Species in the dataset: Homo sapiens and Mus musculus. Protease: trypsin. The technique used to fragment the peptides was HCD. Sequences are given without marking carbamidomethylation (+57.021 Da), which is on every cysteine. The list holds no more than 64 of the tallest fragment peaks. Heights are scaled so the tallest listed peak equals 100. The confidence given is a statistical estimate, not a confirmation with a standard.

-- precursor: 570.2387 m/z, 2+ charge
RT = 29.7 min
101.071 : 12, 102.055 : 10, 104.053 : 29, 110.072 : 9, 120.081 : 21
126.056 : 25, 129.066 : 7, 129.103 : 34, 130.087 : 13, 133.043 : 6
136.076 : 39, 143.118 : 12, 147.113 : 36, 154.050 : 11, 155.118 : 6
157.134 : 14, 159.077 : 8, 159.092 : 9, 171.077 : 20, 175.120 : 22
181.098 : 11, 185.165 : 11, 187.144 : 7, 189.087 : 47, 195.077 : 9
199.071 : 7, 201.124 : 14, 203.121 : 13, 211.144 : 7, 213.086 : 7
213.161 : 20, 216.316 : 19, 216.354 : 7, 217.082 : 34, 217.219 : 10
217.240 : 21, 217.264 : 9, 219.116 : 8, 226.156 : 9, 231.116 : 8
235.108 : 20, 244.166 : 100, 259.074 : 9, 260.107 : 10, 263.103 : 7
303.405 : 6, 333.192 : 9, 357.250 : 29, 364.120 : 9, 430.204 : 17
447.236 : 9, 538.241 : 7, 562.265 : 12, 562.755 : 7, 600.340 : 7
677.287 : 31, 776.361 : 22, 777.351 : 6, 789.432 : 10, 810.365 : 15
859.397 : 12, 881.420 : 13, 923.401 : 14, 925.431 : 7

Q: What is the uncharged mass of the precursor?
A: Take the m/z, subtract 1.00728, multiply what remains by 2, and you get 1138.463 Da.

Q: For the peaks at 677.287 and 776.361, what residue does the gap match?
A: The gap comes to 99.074. The residue that fits is valine (V), residue mass 99.068.

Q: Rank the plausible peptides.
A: {"SEM(ox)VDDNWK": "99%"}

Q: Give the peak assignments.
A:
- 102.055: imm. E
- 104.053: imm. M
- 129.103: y1-H2O
- 130.087: y1-NH3
- 147.113: y1
- 159.092: imm. W
- 189.087: a2
- 199.071: b2-H2O
- 217.082: b2
- 333.192: y2
- 364.120: b3
- 430.204: y3-NH3
- 447.236: y3
- 538.241: prec-CH4SO 2+
- 562.265: y4
- 677.287: y5
- 776.361: y6
- 859.397: y7-CH4SO
- 923.401: y7

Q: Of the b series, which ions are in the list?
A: b2 and b3.

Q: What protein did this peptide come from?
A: Glutamyl aminopeptidase (Enpep, P16406, Mus musculus), residues 256 to 264.

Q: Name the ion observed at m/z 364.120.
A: m/z 364.120 is due to b3, that is, the first 3 residues (SEM), charge 1+.